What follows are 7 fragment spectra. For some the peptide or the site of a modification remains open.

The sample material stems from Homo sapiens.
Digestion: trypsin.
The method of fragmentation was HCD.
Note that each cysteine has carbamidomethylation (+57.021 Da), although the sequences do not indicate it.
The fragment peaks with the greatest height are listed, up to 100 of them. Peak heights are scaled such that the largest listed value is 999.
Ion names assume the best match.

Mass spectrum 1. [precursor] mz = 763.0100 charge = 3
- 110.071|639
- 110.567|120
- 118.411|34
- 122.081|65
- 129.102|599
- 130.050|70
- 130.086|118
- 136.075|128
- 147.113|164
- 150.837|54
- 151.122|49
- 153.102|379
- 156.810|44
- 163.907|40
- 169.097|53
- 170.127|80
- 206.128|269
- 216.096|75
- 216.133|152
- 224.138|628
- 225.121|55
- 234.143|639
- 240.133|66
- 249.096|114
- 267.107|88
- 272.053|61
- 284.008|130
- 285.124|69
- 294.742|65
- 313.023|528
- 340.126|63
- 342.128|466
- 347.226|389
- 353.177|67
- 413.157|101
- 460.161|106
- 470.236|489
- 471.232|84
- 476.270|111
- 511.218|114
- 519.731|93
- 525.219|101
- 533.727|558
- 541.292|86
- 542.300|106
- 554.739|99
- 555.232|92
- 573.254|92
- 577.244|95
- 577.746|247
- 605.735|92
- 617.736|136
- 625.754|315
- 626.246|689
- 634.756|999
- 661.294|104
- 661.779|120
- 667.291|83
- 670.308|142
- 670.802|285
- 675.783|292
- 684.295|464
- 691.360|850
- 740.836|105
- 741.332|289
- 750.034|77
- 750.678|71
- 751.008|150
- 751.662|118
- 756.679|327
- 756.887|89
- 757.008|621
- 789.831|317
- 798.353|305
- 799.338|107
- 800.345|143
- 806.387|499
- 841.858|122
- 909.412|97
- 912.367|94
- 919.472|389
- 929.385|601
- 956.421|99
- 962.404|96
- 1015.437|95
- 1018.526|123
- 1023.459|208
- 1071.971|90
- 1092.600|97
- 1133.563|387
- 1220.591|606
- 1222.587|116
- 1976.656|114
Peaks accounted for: 110.071: immonium H, 129.102: y1-H2O, 130.086: y1-NH3, 147.113: y1, 216.096: internal-SQ, 216.133: y2-H2O, 224.138: b2-H2O, 225.121: b2-NH3, 234.143: y2, 249.096: internal-EH-H2O, 267.107: internal-EH, 340.126: internal-HSD, 347.226: y3, 476.270: y4, 525.219: b9-H2O²⁺, 577.746: b10²⁺, 626.246: b11-H2O²⁺, 675.783: b12-H2O²⁺, 691.360: y6, 741.332: b13²⁺, 757.008: parent-H2O³⁺, 789.831: b14-H2O²⁺, 806.387: y7, 912.367: b8-H2O, 919.472: y8, 962.404: b17-NH3²⁺, 1018.526: y9, 1023.459: y18²⁺, 1133.563: y10, 1220.591: y11
Best hit: (ac)-KANDESNEHSDVIDSQELSK (0.99)
Formula: C92H147N27O41 | Species: Homo sapiens

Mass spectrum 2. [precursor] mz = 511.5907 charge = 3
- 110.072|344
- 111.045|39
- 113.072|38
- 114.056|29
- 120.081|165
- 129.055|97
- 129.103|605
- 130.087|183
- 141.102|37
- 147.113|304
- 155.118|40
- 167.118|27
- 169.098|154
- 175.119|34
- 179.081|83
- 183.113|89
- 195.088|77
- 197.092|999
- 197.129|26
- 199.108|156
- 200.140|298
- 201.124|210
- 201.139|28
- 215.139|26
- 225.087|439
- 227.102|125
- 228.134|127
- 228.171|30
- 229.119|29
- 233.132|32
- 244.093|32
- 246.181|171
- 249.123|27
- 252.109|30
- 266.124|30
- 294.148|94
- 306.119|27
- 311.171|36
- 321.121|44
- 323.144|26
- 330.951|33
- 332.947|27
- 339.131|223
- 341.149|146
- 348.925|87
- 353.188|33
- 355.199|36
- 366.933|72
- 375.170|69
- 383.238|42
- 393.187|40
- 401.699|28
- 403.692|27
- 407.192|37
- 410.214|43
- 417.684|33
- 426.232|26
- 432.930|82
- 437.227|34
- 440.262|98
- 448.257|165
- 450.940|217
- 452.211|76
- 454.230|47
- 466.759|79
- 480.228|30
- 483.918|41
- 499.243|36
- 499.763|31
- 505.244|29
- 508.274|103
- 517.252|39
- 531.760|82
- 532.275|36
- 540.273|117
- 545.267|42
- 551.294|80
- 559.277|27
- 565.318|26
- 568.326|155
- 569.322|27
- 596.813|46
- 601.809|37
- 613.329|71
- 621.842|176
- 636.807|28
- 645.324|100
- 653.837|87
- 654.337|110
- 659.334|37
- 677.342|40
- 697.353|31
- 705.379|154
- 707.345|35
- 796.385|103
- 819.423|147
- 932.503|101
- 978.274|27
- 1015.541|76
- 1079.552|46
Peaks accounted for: 110.072: immonium H, 129.103: y1-H2O, 130.087: y1-NH3, 147.113: y1, 199.108: a2, 227.102: b2, 228.171: y2-H2O, 246.181: y2, 323.144: internal-HQG, 341.149: b3, 353.188: y6²⁺, 375.170: internal-NIM(ox), 383.238: y3, 401.699: y7-NH3²⁺, 410.214: y7²⁺, 426.232: a4, 440.262: y4, 454.230: b4, 466.759: y8²⁺, 508.274: y9-CH4SO²⁺, 531.760: y9-NH3²⁺, 540.273: y9²⁺, 551.294: y5-NH3, 568.326: y5, 596.813: y10²⁺, 621.842: y11-CH4SO²⁺, 645.324: y11-NH3²⁺, 653.837: y11²⁺, 654.337: y11²⁺ iso1, 705.379: y6, 819.423: y7, 932.503: y8, 1015.541: y9-CH4SO, 1079.552: y9
Best hit: PENIM(ox)LNHQGHVK (0.99)
Formula: C65H105N21O20S | Species: Homo sapiens

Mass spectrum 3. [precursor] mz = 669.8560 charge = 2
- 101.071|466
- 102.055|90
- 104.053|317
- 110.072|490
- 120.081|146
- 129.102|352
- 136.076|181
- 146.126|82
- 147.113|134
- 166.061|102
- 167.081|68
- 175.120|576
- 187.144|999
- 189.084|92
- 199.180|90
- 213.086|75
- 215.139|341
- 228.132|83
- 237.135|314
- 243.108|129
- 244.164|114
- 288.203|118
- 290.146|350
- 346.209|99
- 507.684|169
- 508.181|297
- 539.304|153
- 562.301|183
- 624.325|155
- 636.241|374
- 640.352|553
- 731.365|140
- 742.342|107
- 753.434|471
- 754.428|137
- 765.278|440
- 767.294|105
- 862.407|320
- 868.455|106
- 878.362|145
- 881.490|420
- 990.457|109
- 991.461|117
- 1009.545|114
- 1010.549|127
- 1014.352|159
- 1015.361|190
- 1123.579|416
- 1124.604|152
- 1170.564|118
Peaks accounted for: 101.071: immonium Q, 110.072: immonium H, 175.120: y1, 187.144: a2, 215.139: b2, 228.132: internal-LN, 243.108: internal-NQ, 288.203: y2, 539.304: y4, 562.301: y9²⁺, 640.352: y5, 753.434: y6, 881.490: y7, 1009.545: y8, 1010.549: y8 iso1, 1123.579: y9
Best hit: TLNQQLTNHIR picked at isotope +1 (0.85)
Formula: C56H96N20O18 | Species: Homo sapiens

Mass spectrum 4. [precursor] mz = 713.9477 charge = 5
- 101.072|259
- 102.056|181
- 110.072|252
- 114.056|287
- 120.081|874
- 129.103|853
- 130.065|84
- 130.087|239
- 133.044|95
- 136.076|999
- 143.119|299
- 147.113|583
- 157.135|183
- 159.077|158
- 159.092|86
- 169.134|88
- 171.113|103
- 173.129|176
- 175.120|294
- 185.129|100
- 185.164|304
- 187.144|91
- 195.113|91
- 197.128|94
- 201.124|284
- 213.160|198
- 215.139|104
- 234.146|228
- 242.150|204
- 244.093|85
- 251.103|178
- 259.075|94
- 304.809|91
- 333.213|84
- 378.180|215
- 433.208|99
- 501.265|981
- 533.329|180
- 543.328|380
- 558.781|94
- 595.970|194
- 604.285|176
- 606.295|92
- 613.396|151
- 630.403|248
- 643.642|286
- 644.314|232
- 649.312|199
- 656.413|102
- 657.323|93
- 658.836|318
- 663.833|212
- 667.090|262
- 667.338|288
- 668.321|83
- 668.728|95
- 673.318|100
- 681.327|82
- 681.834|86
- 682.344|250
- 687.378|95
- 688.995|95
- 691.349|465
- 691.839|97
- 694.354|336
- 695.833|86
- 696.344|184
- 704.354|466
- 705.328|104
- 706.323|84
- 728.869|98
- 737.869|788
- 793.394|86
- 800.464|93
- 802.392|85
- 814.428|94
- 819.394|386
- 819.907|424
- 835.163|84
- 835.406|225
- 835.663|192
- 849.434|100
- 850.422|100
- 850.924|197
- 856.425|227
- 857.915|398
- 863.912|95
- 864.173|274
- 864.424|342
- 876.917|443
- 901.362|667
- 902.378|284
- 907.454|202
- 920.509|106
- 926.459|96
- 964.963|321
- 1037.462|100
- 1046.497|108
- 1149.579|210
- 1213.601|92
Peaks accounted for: 101.072: immonium Q, 102.056: immonium E, 114.056: b1, 129.103: y1-H2O, 130.087: y1-NH3, 133.044: immonium C(cam), 136.076: immonium Y, 147.113: y1, 201.124: y2-NH3, 244.093: internal-ADG, 378.180: y3, 501.265: y8²⁺, 558.781: y9²⁺, 604.285: y5, 643.642: b18³⁺, 658.836: y11²⁺, 663.833: b13²⁺, 694.354: y12²⁺, 728.869: y13-H2O²⁺, 737.869: y13²⁺, 793.394: b15²⁺, 819.394: y14²⁺, 856.425: y7-NH3, 857.915: b16²⁺, 876.917: y15²⁺, 901.362: b9, 907.454: b17²⁺, 926.459: y16²⁺, 964.963: b18²⁺, 1046.497: b19²⁺
Best hit: (ac)-ADGGSERADGRIVKMEVDYSATVDQRLPECAK (0.90)
Formula: C147H241N45O54S2 | Species: Homo sapiens

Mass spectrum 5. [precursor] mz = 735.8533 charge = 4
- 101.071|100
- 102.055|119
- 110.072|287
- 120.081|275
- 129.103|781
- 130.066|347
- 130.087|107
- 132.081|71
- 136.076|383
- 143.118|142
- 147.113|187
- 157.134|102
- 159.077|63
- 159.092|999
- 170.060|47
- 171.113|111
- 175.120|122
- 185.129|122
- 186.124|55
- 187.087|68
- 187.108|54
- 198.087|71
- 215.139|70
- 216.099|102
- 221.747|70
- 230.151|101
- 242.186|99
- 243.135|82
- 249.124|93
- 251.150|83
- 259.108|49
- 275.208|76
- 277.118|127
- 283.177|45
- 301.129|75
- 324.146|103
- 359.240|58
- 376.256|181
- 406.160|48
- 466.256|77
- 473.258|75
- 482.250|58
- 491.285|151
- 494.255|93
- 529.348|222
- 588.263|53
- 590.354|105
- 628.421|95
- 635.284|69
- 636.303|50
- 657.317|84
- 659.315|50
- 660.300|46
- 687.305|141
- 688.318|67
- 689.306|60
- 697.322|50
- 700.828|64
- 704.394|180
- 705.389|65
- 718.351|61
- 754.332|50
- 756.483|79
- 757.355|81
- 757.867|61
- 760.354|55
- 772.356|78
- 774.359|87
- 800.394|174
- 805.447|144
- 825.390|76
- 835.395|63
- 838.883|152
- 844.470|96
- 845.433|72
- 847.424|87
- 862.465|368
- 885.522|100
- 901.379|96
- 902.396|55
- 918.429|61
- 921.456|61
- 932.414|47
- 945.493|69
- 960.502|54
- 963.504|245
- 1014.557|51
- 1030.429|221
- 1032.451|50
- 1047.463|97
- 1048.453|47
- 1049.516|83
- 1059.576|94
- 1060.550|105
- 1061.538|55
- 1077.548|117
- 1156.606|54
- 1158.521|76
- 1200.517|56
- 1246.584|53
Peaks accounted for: 102.055: immonium E, 110.072: immonium H, 120.081: immonium F, 129.103: y1-H2O, 130.087: y1-NH3, 136.076: immonium Y, 143.118: a2, 147.113: y1, 159.077: internal-TG, 159.092: immonium W, 171.113: b2, 198.087: internal-NT-H2O, 215.139: internal-IE-CO, 216.099: internal-NT, 230.151: internal-TK, 242.186: internal-KI, 243.135: internal-IE, 249.124: internal-EF-CO, 259.108: internal-EF-H2O, 275.208: y2, 277.118: internal-EF, 301.129: internal-HY, 324.146: internal-WH, 376.256: y3, 406.160: internal-EFE, 466.256: a4, 473.258: y9-H2O²⁺, 482.250: y9²⁺, 491.285: y4, 494.255: b4, 590.354: y5, 636.303: b10²⁺, 657.317: b5, 688.318: y12-NH3²⁺, 700.828: b11²⁺, 704.394: y6, 754.332: b6-H2O, 772.356: b6, 774.359: b12²⁺, 805.447: y7, 838.883: b13²⁺, 845.433: y8-NH3, 862.465: y8, 901.379: b7, 945.493: y9-H2O, 963.504: y9, 1030.429: b8, 1077.548: y10, 1158.521: b9, 1246.584: y11-NH3
Best hit: VAWHYDEEKIEFEWNTGTNVDTKK picked at isotope +1 (0.90)
Formula: C133H191N33O43 | Species: Homo sapiens

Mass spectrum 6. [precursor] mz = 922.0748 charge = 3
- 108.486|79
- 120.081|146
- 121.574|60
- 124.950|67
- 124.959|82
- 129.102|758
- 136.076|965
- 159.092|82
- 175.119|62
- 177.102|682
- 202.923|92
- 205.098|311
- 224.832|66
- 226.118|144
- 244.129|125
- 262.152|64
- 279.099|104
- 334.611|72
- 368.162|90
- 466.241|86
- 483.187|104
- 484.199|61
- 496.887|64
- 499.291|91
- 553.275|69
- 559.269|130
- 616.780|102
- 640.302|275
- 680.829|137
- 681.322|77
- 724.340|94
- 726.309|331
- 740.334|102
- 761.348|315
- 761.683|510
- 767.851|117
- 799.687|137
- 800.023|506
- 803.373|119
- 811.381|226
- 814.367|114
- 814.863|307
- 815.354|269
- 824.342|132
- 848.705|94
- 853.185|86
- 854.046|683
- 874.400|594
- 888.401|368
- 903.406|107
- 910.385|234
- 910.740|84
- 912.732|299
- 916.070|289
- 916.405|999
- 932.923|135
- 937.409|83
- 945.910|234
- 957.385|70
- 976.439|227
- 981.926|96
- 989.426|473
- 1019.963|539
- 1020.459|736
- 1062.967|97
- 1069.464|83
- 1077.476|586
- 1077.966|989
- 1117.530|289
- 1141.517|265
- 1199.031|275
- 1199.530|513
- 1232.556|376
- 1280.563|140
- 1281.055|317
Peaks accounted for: 120.081: immonium F, 136.076: immonium Y, 159.092: immonium W, 175.119: y1, 177.102: a2, 205.098: b2, 244.129: internal-DK, 262.152: y2, 279.099: internal-YD, 368.162: b3, 466.241: y4, 483.187: b4, 553.275: y5, 559.269: y10²⁺, 616.780: y11²⁺, 640.302: y6, 680.829: y12²⁺, 724.340: y13²⁺, 726.309: b6, 767.851: y14²⁺, 799.687: y22³⁺, 803.373: y7, 811.381: y15²⁺, 815.354: b15-H2O²⁺, 824.342: b15²⁺, 854.046: y23³⁺, 874.400: y8, 888.401: b16²⁺, 916.070: parent-H2O³⁺, 916.405: parent-NH3³⁺, 932.923: y17²⁺, 937.409: b17-NH3²⁺, 945.910: b17²⁺, 957.385: b9, 976.439: y18²⁺, 989.426: y9, 1019.963: y19²⁺, 1020.459: y19²⁺ iso1, 1062.967: b19²⁺, 1077.476: y20²⁺, 1117.530: y10, 1141.517: y21²⁺, 1199.031: y22²⁺, 1199.530: y22²⁺ iso1, 1232.556: y11, 1280.563: y23²⁺, 1281.055: y23²⁺ iso1
Best hit: GFYDKDSSGWSSSKDKDAYSSFGSR (0.99)
Formula: C120H170N32O44 | Species: Homo sapiens

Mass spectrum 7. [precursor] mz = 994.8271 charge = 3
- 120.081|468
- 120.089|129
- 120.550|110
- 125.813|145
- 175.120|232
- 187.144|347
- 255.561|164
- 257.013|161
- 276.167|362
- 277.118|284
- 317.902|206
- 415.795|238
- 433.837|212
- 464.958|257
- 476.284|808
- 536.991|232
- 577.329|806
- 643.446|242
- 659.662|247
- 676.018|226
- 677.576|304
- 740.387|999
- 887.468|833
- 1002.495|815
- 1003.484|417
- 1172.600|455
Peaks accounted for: 120.081: immonium F, 175.120: y1, 187.144: a2, 276.167: y2, 277.118: internal-FE, 476.284: y4, 577.329: y5, 740.387: y6, 887.468: y7, 1002.495: y8, 1003.484: y17²⁺, 1172.600: y10
Best hit: TLSSSTQASLEIDSLFEGIDFYTSITR picked at isotope +1 (0.65) / TLSSSTQATLEIDSLFEGVDFYTSITR picked at isotope +1 (0.25)